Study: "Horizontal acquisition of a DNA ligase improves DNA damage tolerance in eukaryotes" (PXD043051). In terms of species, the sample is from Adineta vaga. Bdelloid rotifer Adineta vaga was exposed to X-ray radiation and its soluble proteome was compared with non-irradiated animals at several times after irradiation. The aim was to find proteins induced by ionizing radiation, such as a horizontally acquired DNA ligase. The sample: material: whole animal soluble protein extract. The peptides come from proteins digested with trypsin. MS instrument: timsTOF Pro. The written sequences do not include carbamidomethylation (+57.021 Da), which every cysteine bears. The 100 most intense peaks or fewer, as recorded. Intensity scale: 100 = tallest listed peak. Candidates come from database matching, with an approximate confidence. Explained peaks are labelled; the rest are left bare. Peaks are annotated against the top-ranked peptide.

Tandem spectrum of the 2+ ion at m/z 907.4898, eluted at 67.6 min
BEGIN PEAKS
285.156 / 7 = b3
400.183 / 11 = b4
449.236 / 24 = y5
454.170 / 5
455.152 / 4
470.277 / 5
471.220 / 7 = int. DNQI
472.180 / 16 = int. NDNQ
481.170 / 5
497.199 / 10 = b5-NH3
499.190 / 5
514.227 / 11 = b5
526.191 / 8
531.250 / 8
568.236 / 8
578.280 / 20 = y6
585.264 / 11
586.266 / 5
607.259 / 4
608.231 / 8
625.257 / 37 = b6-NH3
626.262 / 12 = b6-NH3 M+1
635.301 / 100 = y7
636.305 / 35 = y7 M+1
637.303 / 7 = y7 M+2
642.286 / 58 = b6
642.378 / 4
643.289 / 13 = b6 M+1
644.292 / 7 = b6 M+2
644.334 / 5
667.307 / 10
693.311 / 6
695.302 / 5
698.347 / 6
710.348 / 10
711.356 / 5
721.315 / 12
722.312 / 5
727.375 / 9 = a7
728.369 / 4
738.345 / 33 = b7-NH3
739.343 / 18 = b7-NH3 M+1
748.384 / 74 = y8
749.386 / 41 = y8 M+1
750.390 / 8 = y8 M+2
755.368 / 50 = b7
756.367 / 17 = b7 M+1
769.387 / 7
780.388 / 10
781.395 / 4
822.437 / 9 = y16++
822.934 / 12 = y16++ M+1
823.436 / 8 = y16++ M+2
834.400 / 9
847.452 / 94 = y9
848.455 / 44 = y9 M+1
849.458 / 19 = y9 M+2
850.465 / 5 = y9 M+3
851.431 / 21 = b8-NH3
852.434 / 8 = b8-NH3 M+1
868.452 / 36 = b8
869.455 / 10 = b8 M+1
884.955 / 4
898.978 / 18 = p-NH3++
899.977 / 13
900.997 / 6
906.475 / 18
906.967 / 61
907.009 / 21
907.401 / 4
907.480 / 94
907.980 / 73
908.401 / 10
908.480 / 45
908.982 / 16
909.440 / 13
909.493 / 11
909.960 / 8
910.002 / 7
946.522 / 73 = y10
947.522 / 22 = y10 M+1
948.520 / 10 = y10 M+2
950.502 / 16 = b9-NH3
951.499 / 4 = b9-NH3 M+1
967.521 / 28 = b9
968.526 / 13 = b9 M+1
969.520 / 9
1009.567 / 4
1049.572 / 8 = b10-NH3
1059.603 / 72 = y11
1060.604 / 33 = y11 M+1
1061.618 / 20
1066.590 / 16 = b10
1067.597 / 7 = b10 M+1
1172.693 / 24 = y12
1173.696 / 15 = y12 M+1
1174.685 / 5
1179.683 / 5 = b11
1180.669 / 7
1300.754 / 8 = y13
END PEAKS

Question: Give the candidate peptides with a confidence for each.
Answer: {"AVNDNQILVVIGETGSGK": 0.99}

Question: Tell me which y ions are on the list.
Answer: y5, y6, y7, y8, y9, y10, y11, y12, y13 and y16.

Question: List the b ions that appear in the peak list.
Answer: b3, b4, b5, b6, b7, b8, b9, b10 and b11.

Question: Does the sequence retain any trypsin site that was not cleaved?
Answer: Missed cleavages: none.